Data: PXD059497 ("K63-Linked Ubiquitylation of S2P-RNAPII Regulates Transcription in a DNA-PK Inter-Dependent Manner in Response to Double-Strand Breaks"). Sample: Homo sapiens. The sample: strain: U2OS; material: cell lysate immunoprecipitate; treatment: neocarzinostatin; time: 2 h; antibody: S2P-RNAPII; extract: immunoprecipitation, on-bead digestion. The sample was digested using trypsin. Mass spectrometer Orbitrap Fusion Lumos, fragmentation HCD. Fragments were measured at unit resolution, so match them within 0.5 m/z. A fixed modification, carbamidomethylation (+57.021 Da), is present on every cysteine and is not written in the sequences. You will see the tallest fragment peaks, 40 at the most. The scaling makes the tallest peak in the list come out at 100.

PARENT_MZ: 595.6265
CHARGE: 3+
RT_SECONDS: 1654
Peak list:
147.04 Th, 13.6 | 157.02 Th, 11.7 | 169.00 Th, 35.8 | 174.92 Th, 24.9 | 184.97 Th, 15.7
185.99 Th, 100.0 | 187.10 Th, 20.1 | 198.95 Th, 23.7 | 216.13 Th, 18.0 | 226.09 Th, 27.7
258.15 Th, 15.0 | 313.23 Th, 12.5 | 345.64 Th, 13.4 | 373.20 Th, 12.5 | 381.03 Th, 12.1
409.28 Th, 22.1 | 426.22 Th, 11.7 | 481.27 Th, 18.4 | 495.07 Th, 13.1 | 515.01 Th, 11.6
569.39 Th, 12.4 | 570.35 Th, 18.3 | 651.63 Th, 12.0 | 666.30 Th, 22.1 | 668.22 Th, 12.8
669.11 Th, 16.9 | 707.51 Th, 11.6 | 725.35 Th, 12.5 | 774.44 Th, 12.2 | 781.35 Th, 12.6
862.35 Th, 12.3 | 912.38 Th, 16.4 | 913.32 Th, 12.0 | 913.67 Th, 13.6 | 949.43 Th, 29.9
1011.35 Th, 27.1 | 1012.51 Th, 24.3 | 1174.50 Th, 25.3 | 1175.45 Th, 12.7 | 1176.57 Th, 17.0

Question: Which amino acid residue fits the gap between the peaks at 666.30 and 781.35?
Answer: It works out to 115.05, which fits aspartate (D) (residue mass 115.03).

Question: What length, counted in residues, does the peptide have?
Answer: 15 residues.

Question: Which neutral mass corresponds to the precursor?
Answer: That works out to 1783.858 Da: (m/z − 1.00728) × 3.

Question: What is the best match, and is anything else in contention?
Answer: GQIPSKYVMDQEFSR [0.99]

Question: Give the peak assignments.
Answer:
| m/z | ion |
|---|---|
| 185.99 | b2 |
| 169.00 | b2-NH3 |
| 1011.35 | y8 |
| 1174.50 | y9 |
| 174.92 | y1 |
| 409.28 | y3 |
| 666.30 | y5 |
| 912.38 | y7 |
| 1175.45 | y9 isotope |
| 781.35 | y6 |
| 774.44 | b7 |
| 913.32 | y7 isotope |
| 651.63 | y10++ |
| 157.02 | y1-H2O |

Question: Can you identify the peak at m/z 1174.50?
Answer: You are looking at y9 at m/z 1174.50, which corresponds to the last 9 residues (YVMDQEFSR), charge 1+.

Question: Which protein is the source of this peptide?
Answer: Disks large homolog 5 (DLG5, Q8TDM6), residues 1649 to 1663.

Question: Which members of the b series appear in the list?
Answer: b2 and b7.

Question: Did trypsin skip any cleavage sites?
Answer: The missed-cleavage count is 1, with no cut after K6.